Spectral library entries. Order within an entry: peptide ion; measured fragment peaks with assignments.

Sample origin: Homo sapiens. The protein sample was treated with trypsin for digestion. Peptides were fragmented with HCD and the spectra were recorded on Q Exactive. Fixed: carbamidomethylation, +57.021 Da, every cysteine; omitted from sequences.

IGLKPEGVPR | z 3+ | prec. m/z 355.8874
102.056 ... 2% imm. E
110.072 ... 9%
115.087 ... 1%
120.081 ... 4%
129.103 ... 100%
130.087 ... 2%
136.076 ... 3%
141.103 ... 1%
143.118 ... 9% a_2+
147.113 ... 2%
156.077 ... 3%
157.134 ... 1%
158.093 ... 1% y_1-NH3+
171.113 ... 5% b_2+
175.119 ... 7% y_1+
181.061 ... 1%
183.113 ... 1%
185.165 ... 1%
195.076 ... 2%
199.108 ... 1% int PE-CO
200.140 ... 1%
201.124 ... 1%
212.140 ... 1%
213.085 ... 2%
227.103 ... 2% int PE
242.187 ... 3% int LK
255.146 ... 5% y_2-NH3+
272.172 ... 7% y_2+
281.198 ... 2%
284.128 ... 2%
285.010 ... 7%
303.179 ... 1%
327.683 ... 9% y_6++
377.179 ... 1%
383.198 ... 2%
383.219 ... 2% y_7-NH3++
391.731 ... 13% y_7++
404.223 ... 2%
418.206 ... 1%
428.263 ... 11% y_4+
476.784 ... 9% y_9++
557.307 ... 4% y_5+
636.350 ... 2% y_6-H2O+
637.339 ... 2%
654.359 ... 72% y_6+
782.454 ... 3% y_7+
Confidence in the match: near certain

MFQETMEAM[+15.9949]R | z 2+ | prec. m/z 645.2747
101.072 ... 44% imm. Q
102.056 ... 9% imm. E
104.054 ... 24% imm. M
110.072 ... 29%
120.081 ... 37% imm. F
129.103 ... 22%
136.076 ... 25%
147.113 ... 11%
155.118 ... 10%
168.139 ... 10%
173.129 ... 27%
175.120 ... 29% y_1+
183.113 ... 18%
185.165 ... 8%
186.088 ... 7%
197.129 ... 8%
200.140 ... 100%
201.124 ... 16%
206.101 ... 20%
211.108 ... 10%
212.103 ... 9%
213.088 ... 8%
215.140 ... 11%
227.114 ... 10%
228.135 ... 63%
230.114 ... 8%
240.098 ... 11%
251.122 ... 83% a_2+
258.109 ... 26%
273.119 ... 8%
276.134 ... 17%
279.117 ... 19% b_2+
315.168 ... 10%
329.194 ... 8% y_3-CH4SO+
372.150 ... 10%
393.192 ... 16% y_3+
395.688 ... 8%
396.189 ... 9%
407.175 ... 11% b_3+
415.176 ... 8%
426.247 ... 16%
432.203 ... 28%
458.238 ... 9% y_4-CH4SO+
465.212 ... 13%
487.727 ... 11%
497.211 ... 22% y_8-H2O++
522.235 ... 17% y_4+
563.310 ... 11%
579.275 ... 7%
589.277 ... 13% y_5-CH4SO+
653.276 ... 15% y_5+
690.327 ... 21% y_6-CH4SO+
754.323 ... 26% y_6+
790.368 ... 96%
804.453 ... 9%
819.368 ... 27% y_7-CH4SO+
883.366 ... 26% y_7+
930.404 ... 10%
947.428 ... 23% y_8-CH4SO+
974.443 ... 13%
975.448 ... 29%
994.398 ... 7% y_8-NH3+
1011.426 ... 16% y_8+
1062.482 ... 50%
Confidence in the match: near certain

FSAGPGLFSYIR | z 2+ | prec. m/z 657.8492
101.072 ... 21%
102.056 ... 13%
109.065 ... 8%
110.072 ... 18%
120.081 ... 100% imm. F
129.103 ... 18%
136.076 ... 60% imm. Y
143.118 ... 9% int GL-CO
147.113 ... 12%
150.128 ... 7%
155.082 ... 10% int GP
157.134 ... 13%
159.092 ... 12%
166.054 ... 27%
168.139 ... 8%
169.134 ... 8%
171.113 ... 11% int GL
173.129 ... 8%
175.120 ... 27% y_1+
183.150 ... 13%
185.129 ... 16%
185.165 ... 8%
187.145 ... 8%
197.129 ... 8%
199.181 ... 11%
201.124 ... 19%
207.113 ... 23% a_2+
211.145 ... 17%
213.161 ... 10%
215.140 ... 15%
217.082 ... 10%
217.098 ... 22% b_2-H2O+
227.176 ... 10%
229.119 ... 10%
229.155 ... 8%
235.107 ... 14% b_2+
242.151 ... 14%
243.135 ... 11%
268.167 ... 7% int PGL
279.138 ... 32%
284.198 ... 8%
288.136 ... 11% b_3-H2O+
297.193 ... 7%
298.213 ... 8%
313.188 ... 12%
370.179 ... 7%
380.147 ... 53%
413.200 ... 12%
427.730 ... 8%
442.201 ... 12%
447.222 ... 7%
476.768 ... 27% y_8++
493.228 ... 7%
538.301 ... 12% y_4+
685.369 ... 33% y_5+
744.849 ... 11%
798.454 ... 8% y_6+
854.454 ... 17%
855.467 ... 22%
952.532 ... 26% y_8+
990.468 ... 8%
1009.550 ... 24% y_9+
1074.639 ... 8%
1080.591 ... 14% y_10+
Confidence in the match: near certain